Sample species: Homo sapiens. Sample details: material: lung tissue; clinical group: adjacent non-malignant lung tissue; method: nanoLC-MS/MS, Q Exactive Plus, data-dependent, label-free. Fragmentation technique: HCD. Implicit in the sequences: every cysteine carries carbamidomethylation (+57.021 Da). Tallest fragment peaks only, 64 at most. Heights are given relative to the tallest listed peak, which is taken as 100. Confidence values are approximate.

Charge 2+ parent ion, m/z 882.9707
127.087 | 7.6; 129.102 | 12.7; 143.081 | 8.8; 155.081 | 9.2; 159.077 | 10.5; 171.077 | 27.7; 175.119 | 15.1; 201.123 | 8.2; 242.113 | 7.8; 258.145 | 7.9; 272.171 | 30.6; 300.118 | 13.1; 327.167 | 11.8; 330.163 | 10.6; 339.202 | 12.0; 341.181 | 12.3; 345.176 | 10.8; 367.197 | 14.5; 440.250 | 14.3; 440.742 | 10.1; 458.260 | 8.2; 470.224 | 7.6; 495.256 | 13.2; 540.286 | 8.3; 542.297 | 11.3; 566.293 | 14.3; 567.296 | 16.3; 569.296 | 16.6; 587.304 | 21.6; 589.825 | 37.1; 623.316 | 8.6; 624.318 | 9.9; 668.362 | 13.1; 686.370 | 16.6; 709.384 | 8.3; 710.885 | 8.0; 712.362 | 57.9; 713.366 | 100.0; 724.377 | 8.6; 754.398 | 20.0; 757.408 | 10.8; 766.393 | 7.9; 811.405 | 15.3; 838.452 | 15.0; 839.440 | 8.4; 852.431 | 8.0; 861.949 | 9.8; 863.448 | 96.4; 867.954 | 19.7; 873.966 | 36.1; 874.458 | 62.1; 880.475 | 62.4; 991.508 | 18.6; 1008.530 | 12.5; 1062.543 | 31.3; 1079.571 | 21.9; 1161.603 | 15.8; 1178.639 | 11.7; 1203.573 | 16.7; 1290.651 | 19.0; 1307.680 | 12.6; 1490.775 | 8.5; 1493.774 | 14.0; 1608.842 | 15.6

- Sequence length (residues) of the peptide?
  It contains 17 residues.

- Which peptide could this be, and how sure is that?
  SAVSLEVAQPGPSNRPR
Chance of being right: 99%

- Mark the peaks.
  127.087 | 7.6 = internal PG-CO; 129.102 | 12.7 = unassigned; 143.081 | 8.8 = unassigned; 155.081 | 9.2 = internal PG; 159.077 | 10.5 = b2; 171.077 | 27.7 = unassigned; 175.119 | 15.1 = y1; 201.123 | 8.2 = internal SL; 242.113 | 7.8 = internal GPS; 258.145 | 7.9 = b3; 272.171 | 30.6 = y2; 300.118 | 13.1 = unassigned; 327.167 | 11.8 = b4-H2O; 330.163 | 10.6 = internal SLE; 339.202 | 12.0 = unassigned; 341.181 | 12.3 = unassigned; 345.176 | 10.8 = b4; 367.197 | 14.5 = unassigned; 440.250 | 14.3 = b5-H2O; 440.742 | 10.1 = y8++; 458.260 | 8.2 = b5; 470.224 | 7.6 = unassigned; 495.256 | 13.2 = unassigned; 540.286 | 8.3 = y10++; 542.297 | 11.3 = unassigned; 566.293 | 14.3 = unassigned; 567.296 | 16.3 = unassigned; 569.296 | 16.6 = b6-H2O; 587.304 | 21.6 = b6; 589.825 | 37.1 = y11++; 623.316 | 8.6 = unassigned; 624.318 | 9.9 = unassigned; 668.362 | 13.1 = b7-H2O; 686.370 | 16.6 = b7; 709.384 | 8.3 = unassigned; 710.885 | 8.0 = y13++; 712.362 | 57.9 = unassigned; 713.366 | 100.0 = unassigned; 724.377 | 8.6 = unassigned; 754.398 | 20.0 = y14++; 757.408 | 10.8 = b8; 766.393 | 7.9 = y7-NH3; 811.405 | 15.3 = unassigned; 838.452 | 15.0 = unassigned; 839.440 | 8.4 = unassigned; 852.431 | 8.0 = unassigned; 861.949 | 9.8 = unassigned; 863.448 | 96.4 = y8-NH3; 867.954 | 19.7 = unassigned; 873.966 | 36.1 = parent-H2O++; 874.458 | 62.1 = parent-NH3++; 880.475 | 62.4 = y8; 991.508 | 18.6 = y9-NH3; 1008.530 | 12.5 = y9; 1062.543 | 31.3 = y10-NH3; 1079.571 | 21.9 = y10; 1161.603 | 15.8 = y11-NH3; 1178.639 | 11.7 = y11; 1203.573 | 16.7 = unassigned; 1290.651 | 19.0 = y12-NH3; 1307.680 | 12.6 = y12; 1490.775 | 8.5 = y14-NH3; 1493.774 | 14.0 = b15; 1608.842 | 15.6 = unassigned